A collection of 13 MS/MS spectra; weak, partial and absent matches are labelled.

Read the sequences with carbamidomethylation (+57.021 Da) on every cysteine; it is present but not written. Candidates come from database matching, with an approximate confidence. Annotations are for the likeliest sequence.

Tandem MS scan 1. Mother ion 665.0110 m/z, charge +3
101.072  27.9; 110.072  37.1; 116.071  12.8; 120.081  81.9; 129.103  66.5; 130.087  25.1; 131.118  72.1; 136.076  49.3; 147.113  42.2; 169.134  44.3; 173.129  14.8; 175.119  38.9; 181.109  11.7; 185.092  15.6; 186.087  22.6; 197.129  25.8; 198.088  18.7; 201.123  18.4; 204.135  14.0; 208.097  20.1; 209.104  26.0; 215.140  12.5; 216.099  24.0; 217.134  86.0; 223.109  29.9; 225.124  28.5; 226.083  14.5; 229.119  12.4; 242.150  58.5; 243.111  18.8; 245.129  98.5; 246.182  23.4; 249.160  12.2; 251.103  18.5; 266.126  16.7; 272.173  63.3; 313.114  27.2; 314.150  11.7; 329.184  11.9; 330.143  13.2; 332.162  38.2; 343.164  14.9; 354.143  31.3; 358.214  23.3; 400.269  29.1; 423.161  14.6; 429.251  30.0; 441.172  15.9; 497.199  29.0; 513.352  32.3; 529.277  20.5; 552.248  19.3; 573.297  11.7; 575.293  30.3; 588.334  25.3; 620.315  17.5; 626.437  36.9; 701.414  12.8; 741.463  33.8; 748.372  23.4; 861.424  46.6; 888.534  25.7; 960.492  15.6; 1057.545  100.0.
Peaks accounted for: y1 +K (147.113), y4 +HQY (575.293), y7 +GTQ (861.424), y8 +V (960.492), y9 +P (1057.545), y9^2 (529.277), b2 +LQ (242.150), b3 +S (329.184), y1-H2O (129.103), y1-NH3 (130.087), b2-NH3 (225.124), internal SPF-H2O (314.150), internal SPF (332.162), internal PFL (358.214), internal PVGTQH (620.315), Imm-Q (101.072), Imm-H (110.072), Imm-F (120.081), Imm-Y (136.076)
Rank 1: LQSYSPFLPVGTQHQYK
Estimated probability: 90%
Not ruled out: none
Molecular formula: C93H137N23O26
Error: +0.3 ppm
Share of listed intensity explained: 38%
Bonds covered: 7 of 16
Source protein: Mitochondrial oxaloacetate transporter (NCU07884, Q7SB09)
Position in protein: 137-153

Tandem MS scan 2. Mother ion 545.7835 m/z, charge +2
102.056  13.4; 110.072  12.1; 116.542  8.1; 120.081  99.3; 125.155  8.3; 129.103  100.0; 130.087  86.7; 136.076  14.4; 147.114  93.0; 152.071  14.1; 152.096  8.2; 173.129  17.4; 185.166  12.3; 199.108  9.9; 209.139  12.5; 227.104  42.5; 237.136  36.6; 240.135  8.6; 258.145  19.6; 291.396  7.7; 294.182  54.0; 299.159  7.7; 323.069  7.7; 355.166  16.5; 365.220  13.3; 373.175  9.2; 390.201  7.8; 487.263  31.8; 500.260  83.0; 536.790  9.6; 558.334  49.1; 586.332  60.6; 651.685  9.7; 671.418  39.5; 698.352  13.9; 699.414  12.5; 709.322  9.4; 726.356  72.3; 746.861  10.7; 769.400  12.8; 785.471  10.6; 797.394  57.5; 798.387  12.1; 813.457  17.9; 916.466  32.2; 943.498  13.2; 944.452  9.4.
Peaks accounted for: y1 +K (147.114), y2 +F (294.182), y3 +A (365.220), b4 (500.260), b5^2 +P (299.159), b6 +E (726.356), b7 +A (797.394), y1-H2O (129.103), y1-NH3 (130.087), b6-NH3^2 (355.166), a7 (769.400), internal PE-CO (199.108), internal PE (227.104), Imm-E (102.056), Imm-F (120.081)
Rank 1: RQTNPEAFK
Estimated probability: 99%
Not ruled out: none
Molecular formula: C47H75N15O15
Error: -3.9 ppm
Share of listed intensity explained: 58%
Bonds covered: 5 of 8
Source protein: Mitochondrial carrier protein (NCU03561, Q1K4V9)
Position in protein: 150-158

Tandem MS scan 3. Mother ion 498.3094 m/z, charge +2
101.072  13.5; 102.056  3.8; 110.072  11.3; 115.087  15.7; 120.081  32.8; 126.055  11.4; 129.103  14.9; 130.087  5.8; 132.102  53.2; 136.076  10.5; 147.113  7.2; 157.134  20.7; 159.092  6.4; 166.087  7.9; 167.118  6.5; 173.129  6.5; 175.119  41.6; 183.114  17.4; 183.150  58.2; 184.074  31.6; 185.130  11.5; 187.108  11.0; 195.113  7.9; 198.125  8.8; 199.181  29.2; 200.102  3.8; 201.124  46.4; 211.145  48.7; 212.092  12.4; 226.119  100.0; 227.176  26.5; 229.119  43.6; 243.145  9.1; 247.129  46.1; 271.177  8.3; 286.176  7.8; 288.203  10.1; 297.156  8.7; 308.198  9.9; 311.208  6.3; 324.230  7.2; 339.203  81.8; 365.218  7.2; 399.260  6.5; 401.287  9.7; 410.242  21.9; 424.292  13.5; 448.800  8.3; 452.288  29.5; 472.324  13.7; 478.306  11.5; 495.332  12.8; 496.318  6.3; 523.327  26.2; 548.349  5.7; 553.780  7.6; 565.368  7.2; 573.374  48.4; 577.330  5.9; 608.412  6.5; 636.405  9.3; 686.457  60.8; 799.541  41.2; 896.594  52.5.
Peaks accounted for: y1 +L (132.102), y2 +D (247.129), b2 +IA (185.130), b4 +PQ (410.242), b5 +L (523.327), b6 +L (636.405), y2-H2O (229.119), b2-H2O (167.118), a2 (157.134), a5 (495.332), a6 (608.412), Imm-Q (101.072)
Rank 1: IAPQLLLDL
Estimated probability: 99%
Not ruled out: none
Molecular formula: C47H82N10O13
Error: -2.0 ppm
Share of listed intensity explained: 20%
Bonds covered: 6 of 8
Source protein: CENP-S complex centromere protein X (NCU09478, Q7SC05)
Position in protein: 205-213

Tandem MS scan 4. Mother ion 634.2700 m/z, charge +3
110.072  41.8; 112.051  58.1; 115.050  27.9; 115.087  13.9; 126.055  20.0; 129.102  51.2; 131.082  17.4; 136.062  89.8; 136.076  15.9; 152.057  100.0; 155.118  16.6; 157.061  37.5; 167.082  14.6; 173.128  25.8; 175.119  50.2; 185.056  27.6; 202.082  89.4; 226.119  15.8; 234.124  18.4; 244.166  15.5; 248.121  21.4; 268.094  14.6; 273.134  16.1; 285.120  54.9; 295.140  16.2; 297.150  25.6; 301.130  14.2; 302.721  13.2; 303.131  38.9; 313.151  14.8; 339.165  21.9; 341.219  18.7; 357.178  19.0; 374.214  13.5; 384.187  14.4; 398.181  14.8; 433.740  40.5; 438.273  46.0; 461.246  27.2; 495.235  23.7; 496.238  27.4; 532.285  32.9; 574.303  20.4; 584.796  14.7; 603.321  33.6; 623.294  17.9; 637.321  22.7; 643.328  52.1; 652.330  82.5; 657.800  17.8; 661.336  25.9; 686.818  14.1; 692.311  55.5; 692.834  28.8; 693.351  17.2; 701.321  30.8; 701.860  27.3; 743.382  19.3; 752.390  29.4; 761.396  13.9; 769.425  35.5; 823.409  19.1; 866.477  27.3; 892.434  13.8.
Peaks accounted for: y1 +R (175.119), y3 +AQ (374.214), y4 +S (461.246), y5 +A (532.285), y6 +A (603.321), y8 +GY (823.409), y11^2 +VRS[Phospho] (623.294), b2 +SN (202.082), b3 +T (303.131), y9-H3PO4 (892.434), y11-H3PO4^2 (574.303), y12-H3PO4^2 (657.800), y13-H3PO4^2 (701.321), b2-NH3 (185.056), b3-H2O (285.120), b4-H2O (384.187), Imm-Y (136.076)
Rank 1: SNTVSS[Phospho]VRS[Phospho]GYAASAQR
Estimated probability: 95%
Not ruled out: none
Molecular formula: C70H119N25O33P2
Error: +0.2 ppm
Share of listed intensity explained: 27%
Bonds covered: 9 of 16
Source protein: Protein BZZ1 (NCU01161, Q1K869)
Position in protein: 498-514

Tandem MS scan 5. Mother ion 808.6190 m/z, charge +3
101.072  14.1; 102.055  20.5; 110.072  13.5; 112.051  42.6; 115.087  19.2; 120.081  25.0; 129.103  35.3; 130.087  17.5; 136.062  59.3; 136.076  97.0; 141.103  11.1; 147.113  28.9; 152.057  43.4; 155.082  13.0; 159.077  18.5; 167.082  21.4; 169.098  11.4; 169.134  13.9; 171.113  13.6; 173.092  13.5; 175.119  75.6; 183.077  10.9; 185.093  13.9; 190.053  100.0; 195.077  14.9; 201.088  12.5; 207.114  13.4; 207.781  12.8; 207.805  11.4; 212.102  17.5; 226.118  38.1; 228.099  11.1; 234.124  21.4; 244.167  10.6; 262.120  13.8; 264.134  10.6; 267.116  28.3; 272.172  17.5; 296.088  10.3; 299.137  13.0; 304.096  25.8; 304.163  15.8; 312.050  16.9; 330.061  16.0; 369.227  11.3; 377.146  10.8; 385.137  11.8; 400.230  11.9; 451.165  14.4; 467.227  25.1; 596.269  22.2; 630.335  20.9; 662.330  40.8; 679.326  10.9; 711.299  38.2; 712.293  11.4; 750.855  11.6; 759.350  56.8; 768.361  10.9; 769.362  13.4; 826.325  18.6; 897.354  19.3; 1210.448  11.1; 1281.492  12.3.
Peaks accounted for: y1 +R (175.119), y2 +E (304.163), y3 +Y (467.227), y4 +E (596.269), y5 +D (711.299), y6 +D (826.325), y7 +A (897.354), b1 +[Acetyl]-M[Oxidation] (190.053), b2 +N (304.096), b3 +F (451.165), y10-H3PO4 (1210.448), y11-H3PO4 (1281.492), internal NFD (377.146), Imm-E (102.055), Imm-F (120.081), Imm-Y (136.076)
Rank 1: [Acetyl]-M[Oxidation]NFDSGTAYAES[Phospho]DADDEYER
Estimated probability: 90%
Not ruled out: none
Molecular formula: C96H135N24O46PS
Error: -2.8 ppm
Share of listed intensity explained: 37%
Bonds covered: 10 of 19
Source protein: Mapkkk cascade protein kinase regulator ste50 (ty-1, Q7RXY9)
Position in protein: 1-20

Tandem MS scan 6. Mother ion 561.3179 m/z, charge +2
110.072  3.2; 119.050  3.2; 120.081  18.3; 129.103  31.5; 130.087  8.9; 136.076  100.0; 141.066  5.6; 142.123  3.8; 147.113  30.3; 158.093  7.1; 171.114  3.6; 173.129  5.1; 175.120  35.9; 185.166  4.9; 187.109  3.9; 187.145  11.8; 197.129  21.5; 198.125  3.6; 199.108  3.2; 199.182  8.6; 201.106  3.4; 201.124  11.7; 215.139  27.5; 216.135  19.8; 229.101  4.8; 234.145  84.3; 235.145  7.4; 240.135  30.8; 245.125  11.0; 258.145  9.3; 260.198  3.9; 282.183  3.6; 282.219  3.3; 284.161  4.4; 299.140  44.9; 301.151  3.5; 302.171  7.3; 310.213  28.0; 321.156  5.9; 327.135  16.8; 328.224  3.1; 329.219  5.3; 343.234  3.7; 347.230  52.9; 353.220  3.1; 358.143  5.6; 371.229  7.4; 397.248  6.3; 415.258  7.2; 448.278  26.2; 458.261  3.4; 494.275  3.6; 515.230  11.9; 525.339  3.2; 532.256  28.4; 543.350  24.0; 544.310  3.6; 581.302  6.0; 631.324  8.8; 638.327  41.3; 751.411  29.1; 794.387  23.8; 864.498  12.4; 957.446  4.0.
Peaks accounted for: y1 +R (175.120), y4 +GVY (494.275), y5 +S (581.302), y6 +G (638.327), y7 +L (751.411), y8 +I (864.498), b3 +GTV (258.145), b4 +I (371.229), y1-NH3 (158.093), y2-NH3 (321.156), b2-H2O (141.066), b3-H2O (240.135), b4-H2O (353.220), a4 (343.234), internal GSGV (301.151), Imm-Y (136.076)
Rank 1: GTVILGSGVYR
Estimated probability: 99%
Not ruled out: none
Molecular formula: C50H84N14O15
Error: -2.5 ppm
Share of listed intensity explained: 31%
Bonds covered: 6 of 10
Source protein: Carbamoyl phosphate synthase arginine-specific large chain, mitochondrial (arg-3, Q7SH52)
Position in protein: 635-645

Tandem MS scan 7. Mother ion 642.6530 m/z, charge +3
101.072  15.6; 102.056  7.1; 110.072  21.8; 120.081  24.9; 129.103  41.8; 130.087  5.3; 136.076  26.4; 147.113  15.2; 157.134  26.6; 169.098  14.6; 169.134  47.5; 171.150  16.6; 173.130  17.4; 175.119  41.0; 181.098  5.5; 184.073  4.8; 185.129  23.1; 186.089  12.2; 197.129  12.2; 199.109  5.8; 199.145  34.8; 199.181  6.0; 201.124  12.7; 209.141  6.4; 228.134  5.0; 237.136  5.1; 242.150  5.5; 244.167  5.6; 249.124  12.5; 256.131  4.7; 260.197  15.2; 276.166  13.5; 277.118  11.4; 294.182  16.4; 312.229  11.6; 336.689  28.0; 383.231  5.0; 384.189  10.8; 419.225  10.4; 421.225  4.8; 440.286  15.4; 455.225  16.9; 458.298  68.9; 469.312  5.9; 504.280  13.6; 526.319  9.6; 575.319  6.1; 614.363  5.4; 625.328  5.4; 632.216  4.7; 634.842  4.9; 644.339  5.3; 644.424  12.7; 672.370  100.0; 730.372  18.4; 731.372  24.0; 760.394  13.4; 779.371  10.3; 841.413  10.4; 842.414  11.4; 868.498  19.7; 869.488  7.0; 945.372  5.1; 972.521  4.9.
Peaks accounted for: y1 +K (147.113), y5 (504.280), y6 +A (575.319), y7 +P (672.370), y7^2 (336.689), y9 +PV (868.498), b2 +AL (185.129), b9 (945.372), y1-H2O (129.103), y1-NH3 (130.087), y2-NH3 (201.124), a2 (157.134), internal PAS (256.131), internal PVP (294.182), internal PASQ (384.189), internal PASQA (455.225), Imm-Q (101.072), Imm-E (102.056)
Rank 1: ALETGNEDDIPVPASQAAK
Estimated probability: 90%
Not ruled out: none
Molecular formula: C81H132N22O32
Error: -0.3 ppm
Share of listed intensity explained: 37%
Bonds covered: 7 of 18
Source protein: NAD binding Rossmann fold oxidoreductase (NCU08882, Q7S754)
Position in protein: 332-350

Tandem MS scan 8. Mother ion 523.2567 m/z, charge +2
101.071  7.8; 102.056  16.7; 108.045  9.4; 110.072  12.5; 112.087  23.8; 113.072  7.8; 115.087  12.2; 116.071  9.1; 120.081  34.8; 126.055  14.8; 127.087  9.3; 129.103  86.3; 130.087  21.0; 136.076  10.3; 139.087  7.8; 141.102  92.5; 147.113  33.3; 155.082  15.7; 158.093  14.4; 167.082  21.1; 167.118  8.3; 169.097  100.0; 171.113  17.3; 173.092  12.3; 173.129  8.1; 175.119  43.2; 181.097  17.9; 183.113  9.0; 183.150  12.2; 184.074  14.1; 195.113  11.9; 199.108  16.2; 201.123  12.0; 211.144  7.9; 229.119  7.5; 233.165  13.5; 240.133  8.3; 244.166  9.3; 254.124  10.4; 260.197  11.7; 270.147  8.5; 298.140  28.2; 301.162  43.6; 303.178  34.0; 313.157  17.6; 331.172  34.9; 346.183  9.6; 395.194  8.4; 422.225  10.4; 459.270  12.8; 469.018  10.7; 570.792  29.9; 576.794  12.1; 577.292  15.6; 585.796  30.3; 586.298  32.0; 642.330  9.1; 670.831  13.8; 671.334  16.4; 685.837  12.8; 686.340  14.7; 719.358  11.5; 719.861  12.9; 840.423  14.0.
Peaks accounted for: y1 +R (175.119), b2 +TA (173.092), y1-NH3 (158.093), b2-H2O (155.082), Imm-E (102.056), Imm-H (110.072), Imm-R-NH3 (112.087), Imm-Y (136.076)
Rank 1: TAAPHYETR
Estimated probability: 85%
Not ruled out: none
Molecular formula: C45H68N14O15
Error: -0.0 ppm
Share of listed intensity explained: 12%
Bonds covered: 2 of 8
Source protein: DUF8032 domain-containing protein (NCU02644, V5IQU8)
Position in protein: 708-716

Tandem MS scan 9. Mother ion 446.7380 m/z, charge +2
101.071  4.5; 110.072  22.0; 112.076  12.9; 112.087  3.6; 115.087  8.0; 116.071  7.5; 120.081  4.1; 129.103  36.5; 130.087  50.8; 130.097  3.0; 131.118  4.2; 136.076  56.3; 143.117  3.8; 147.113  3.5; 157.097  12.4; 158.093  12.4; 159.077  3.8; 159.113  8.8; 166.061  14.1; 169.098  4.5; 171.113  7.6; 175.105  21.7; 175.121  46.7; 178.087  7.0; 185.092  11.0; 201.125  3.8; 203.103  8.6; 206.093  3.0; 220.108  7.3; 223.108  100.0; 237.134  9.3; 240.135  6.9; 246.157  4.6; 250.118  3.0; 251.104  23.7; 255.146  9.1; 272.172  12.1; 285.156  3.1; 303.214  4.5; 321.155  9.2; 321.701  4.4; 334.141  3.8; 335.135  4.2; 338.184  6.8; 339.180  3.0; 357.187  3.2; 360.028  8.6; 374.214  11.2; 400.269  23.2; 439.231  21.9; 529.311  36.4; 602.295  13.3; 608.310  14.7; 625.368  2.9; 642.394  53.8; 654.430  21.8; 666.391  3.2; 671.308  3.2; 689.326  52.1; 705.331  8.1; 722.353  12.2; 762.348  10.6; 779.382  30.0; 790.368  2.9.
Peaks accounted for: y1 +R (175.121), y2 +A (246.157), y3 +Q (374.214), y5 +YA (608.310), y6 +N (722.353), y7 +G (779.382), b2 +LG (171.113), b3 +N (285.156), y1-NH3 (158.093), y3-NH3 (357.187), y6-NH3 (705.331), y7-NH3 (762.348), a2 (143.117), internal GNY (335.135), Imm-Q (101.071), Imm-R-NH3 (112.087), Imm-Y (136.076)
Rank 1: LGNYAQAR
Estimated probability: 99%
Not ruled out: none
Molecular formula: C38H61N13O12
Error: +5.8 ppm
Share of listed intensity explained: 25%
Bonds covered: 6 of 7
Source protein: Mitochondrial fission 1 protein (mtp-2, Q7S8M1)
Position in protein: 86-93

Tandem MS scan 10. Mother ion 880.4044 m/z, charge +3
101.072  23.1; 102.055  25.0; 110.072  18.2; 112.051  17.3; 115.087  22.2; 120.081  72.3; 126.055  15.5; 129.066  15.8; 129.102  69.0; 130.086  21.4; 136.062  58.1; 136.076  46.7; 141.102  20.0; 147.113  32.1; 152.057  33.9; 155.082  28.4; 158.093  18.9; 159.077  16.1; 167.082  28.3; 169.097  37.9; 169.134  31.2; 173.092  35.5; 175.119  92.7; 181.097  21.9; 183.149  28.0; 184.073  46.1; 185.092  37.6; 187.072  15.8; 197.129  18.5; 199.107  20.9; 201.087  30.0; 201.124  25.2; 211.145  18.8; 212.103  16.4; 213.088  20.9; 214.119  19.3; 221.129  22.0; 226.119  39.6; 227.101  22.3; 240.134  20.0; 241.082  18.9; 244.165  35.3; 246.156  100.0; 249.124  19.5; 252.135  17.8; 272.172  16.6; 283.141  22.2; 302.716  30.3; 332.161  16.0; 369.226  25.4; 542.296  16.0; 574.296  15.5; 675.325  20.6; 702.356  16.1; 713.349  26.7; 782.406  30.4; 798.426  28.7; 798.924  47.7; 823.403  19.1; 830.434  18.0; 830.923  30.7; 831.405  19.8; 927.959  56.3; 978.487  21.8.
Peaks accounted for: y1 +R (175.119), y2 +A (246.156), y3^2 +D (181.097), y5 +QW (675.325), y16^2 (927.959), y17^2 +T (978.487), b2 +VN (214.119), y1-NH3 (158.093), b3-H3PO4 (283.141), Imm-Q (101.072)
Rank 1: VNS[Phospho]TTTTPLATPSLDRNDQWDAR
Estimated probability: 35%
Not ruled out: VNSTT[Phospho]TTPLATPSLDRNDQWDAR - 15%; VNSTTT[Phospho]TPLATPSLDRNDQWDAR - 15%; VNST[Phospho]TTTPLATPSLDRNDQWDAR - 15%
The doubt is over which residue is modified.
Source protein: Uncharacterized protein (NCU06050, Q7S500)
Position in protein: 305-327

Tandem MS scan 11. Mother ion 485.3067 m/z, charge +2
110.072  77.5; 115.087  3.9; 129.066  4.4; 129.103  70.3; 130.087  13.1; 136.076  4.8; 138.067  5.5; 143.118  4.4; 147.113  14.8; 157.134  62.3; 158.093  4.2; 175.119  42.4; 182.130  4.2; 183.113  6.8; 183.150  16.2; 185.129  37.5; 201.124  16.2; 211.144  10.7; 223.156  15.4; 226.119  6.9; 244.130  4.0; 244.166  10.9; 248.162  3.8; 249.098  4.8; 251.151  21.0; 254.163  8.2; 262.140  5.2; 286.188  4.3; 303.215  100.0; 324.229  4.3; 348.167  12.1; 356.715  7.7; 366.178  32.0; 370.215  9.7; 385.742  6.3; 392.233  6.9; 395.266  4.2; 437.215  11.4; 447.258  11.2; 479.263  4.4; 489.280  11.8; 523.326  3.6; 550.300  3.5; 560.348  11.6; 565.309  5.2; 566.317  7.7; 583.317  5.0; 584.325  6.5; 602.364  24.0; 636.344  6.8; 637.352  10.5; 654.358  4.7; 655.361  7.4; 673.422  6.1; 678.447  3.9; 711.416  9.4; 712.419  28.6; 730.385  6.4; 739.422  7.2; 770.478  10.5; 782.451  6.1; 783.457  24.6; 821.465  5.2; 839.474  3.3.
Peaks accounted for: y1 +K (147.113), y2 +T (248.162), y4 +AQ (447.258), y5 +I (560.348), y6 +L (673.422), y7 +P (770.478), y7^2 (385.742), y1-H2O (129.103), y1-NH3 (130.087), b2-H2O (182.130), b2-NH3 (183.113)
Rank 1: KAPLIAQTK
Estimated probability: 90%
Not ruled out: none
Molecular formula: C44H80N12O12
Error: -3.1 ppm
Share of listed intensity explained: 17%
Bonds covered: 6 of 8
Source protein: Tim44-like domain-containing protein (NCU01983, V5INW8)
Position in protein: 144-152

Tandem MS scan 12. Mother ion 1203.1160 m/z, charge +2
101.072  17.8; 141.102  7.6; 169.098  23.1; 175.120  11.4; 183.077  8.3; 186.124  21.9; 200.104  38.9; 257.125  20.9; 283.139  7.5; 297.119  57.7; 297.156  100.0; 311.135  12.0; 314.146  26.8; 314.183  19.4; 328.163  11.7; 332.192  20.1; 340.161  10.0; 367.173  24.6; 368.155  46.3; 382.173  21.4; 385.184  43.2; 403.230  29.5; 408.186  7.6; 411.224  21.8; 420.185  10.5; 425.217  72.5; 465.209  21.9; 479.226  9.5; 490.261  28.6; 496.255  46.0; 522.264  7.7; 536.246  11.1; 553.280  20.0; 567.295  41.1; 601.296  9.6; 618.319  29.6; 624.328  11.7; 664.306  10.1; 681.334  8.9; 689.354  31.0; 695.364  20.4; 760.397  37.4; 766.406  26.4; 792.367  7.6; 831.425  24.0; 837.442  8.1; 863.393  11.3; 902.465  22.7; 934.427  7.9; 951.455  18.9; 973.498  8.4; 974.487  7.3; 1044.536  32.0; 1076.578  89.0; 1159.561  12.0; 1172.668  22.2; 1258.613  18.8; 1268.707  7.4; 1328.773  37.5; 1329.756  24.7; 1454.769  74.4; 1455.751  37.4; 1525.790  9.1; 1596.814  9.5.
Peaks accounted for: y3 +NAK (332.192), y4 +A (403.230), y5 +S (490.261), y6 +Q (618.319), y7 +A (689.354), y8 +A (760.397), y9 +A (831.425), y10 +A (902.465), y11 +A (973.498), y12 +A (1044.536), y13 +D (1159.561), y16 +PVV (1454.769), y17 +A (1525.790), y18 +A (1596.814), b2 +QA (200.104), b3 +N (314.146), b4 +A (385.184), b6 +PA (553.280), b7 +Q (681.334), b10 +QAA (951.455), y3-H2O (314.183), y6-NH3 (601.296), b2-NH3 (183.077), b3-NH3 (297.119), b4-H2O (367.173), b4-NH3 (368.155), b5-NH3 (465.209), b6-NH3 (536.246), b7-NH3 (664.306), b8-NH3 (792.367), b9-NH3 (863.393), b10-NH3 (934.427), a1 (101.072), internal AP-CO (141.102), internal AP (169.098), internal QQ (257.125), internal NAP (283.139), internal PAQ (297.156), internal AQQ (328.163), internal PVVD (411.224)
Rank 1: QANAPAQQAAPVVDAAAAAAQSANAK
Estimated probability: 99%
Not ruled out: none
Molecular formula: C100H165N33O36
Error: +3.3 ppm
Share of listed intensity explained: 62%
Bonds covered: 19 of 25
Source protein: Eukaryotic translation initiation factor 2A (NCU06099, Q7S5I8)
Position in protein: 600-625

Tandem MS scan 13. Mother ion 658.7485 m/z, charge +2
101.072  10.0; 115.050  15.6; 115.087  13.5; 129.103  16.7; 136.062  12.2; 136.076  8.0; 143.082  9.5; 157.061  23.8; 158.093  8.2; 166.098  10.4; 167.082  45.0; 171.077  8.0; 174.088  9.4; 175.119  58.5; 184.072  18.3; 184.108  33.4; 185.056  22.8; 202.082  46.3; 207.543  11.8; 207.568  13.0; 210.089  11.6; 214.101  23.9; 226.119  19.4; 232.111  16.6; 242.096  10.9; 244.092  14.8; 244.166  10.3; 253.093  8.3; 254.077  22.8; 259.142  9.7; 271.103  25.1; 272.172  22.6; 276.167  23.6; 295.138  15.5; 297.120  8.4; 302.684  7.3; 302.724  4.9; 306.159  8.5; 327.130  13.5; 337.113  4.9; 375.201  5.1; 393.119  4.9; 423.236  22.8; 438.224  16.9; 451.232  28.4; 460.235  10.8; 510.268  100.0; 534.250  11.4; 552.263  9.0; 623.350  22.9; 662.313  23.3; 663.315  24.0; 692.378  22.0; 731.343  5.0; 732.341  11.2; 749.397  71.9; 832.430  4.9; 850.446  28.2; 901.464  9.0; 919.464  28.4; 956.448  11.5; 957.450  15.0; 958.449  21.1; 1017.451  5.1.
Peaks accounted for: y1 +R (175.119), y2 +T (276.167), y3 +F (423.236), y4 +S (510.268), y5 +I (623.350), b2 +SN (202.082), y1-NH3 (158.093), y2-NH3 (259.142), y6-H3PO4 (692.378), y7-H3PO4 (749.397), y7-H3PO4^2 (375.201), y8-H3PO4 (850.446), b2-H2O (184.072), b2-NH3 (185.056), b3-H3PO4 (271.103), a2 (174.088)
Rank 1: SNS[Phospho]TGS[Phospho]ISFTR
Estimated probability: 95%
Not ruled out: none
Molecular formula: C47H79N15O25P2
Error: -1.7 ppm
Share of listed intensity explained: 42%
Bonds covered: 6 of 10
Source protein: VPS9 domain-containing protein (NCU02048, Q7SF30)
Position in protein: 248-258

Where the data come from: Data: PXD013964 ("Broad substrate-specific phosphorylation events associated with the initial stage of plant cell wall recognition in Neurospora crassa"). The sample was obtained from Neurospora crassa. The digestion used trypsin. The mass spectrometer used for acquisition was Q Exactive.